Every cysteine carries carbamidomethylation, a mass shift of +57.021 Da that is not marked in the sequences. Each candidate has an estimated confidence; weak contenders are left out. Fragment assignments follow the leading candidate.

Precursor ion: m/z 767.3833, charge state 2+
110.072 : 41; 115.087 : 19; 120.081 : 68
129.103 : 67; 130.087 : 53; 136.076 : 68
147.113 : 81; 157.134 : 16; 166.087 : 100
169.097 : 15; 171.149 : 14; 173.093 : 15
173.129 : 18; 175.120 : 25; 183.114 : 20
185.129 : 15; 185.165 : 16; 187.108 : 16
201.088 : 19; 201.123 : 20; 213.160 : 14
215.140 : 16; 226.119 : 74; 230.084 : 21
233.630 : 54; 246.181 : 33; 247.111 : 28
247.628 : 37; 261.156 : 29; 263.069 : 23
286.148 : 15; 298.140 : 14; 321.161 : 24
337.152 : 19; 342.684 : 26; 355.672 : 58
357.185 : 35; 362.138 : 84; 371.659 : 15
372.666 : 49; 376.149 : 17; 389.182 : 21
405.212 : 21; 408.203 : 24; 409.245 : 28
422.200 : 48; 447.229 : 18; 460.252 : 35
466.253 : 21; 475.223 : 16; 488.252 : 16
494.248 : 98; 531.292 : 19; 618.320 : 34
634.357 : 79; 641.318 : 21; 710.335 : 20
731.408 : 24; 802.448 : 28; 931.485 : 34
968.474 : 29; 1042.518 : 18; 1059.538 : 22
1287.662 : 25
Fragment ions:
y1	147.11
y2	261.16
y4	460.25
y5	531.29
y6	618.32
y7	731.41
y8	802.45
y9	931.49
y9(2+)	466.25
y10	1059.54
y12	1287.66
b2	247.11
b3	362.14
b4	475.22
y1-H2O	129.10
y1-NH3	130.09
y10-NH3	1042.52
b2-CH4SO	183.11
b3-CH4SO	298.14
a4	447.23
Suggested sequence: VM(+15.99)DLQEALSAAQNK - confident
Modifications: oxidation on M2 | Chemical formula: C63H108N18O24S | Theoretical neutral mass: 1532.7505 Da | Bond coverage: 11 of 13 | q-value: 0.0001 | Organism: Caenorhabditis elegans | Stretches of unproven order: V1-M2, A11-Q12

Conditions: The study covers Caenorhabditis elegans and Homo sapiens. Protease for the digest: trypsin. The instrument in this experiment was Q Exactive HF; ions were fragmented by HCD.